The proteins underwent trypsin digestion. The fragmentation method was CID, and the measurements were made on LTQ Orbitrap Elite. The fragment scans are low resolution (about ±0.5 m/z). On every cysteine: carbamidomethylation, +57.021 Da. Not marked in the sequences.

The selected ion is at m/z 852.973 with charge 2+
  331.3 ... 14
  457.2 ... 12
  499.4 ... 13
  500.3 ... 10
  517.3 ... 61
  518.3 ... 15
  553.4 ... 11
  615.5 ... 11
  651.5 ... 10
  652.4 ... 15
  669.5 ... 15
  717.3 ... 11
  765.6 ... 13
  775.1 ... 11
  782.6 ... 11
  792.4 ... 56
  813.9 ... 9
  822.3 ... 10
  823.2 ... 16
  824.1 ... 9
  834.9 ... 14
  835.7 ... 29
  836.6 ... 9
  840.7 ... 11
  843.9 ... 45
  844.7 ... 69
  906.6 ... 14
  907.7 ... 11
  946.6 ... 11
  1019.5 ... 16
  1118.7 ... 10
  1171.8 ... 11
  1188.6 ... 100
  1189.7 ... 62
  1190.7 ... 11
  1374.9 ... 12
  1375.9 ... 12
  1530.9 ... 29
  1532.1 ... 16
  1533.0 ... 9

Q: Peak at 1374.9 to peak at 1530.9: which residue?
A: Delta = 156.0; match: arginine (R) (residue mass 156.1).

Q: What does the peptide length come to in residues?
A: The peptide has 15 residues.

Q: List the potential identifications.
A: {"SANIALVLYKDGERR": "very high"}

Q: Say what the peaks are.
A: 331.3 [y2] | 457.2 [b5] | 499.4 [y4-H2O] | 517.3 [y4] | 518.3 [y4 M+1] | 553.4 [b6-NH3] | 651.5 [b7-H2O or y11-H2O++] | 652.4 [b7-NH3] | 669.5 [b7] | 717.3 [y12++] | 782.6 [b8] | 843.9 [precursor-H2O++] | 1019.5 [y8-NH3] | 1118.7 [y9-NH3] | 1171.8 [b11-NH3] | 1188.6 [b11] | 1189.7 [b11 M+1] | 1374.9 [b13] | 1375.9 [b13 M+1] | 1530.9 [b14]

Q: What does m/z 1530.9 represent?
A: m/z: 1530.9 | Ion: b14 | Description: the first 14 residues (SANIALVLYKDGER), charge 1+

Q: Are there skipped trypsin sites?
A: Cleavage did not occur after K10 and R14; the total is 2.

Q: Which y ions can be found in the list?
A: y2, y4 and y12.

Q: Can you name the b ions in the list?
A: b5, b7, b8, b11, b13 and b14.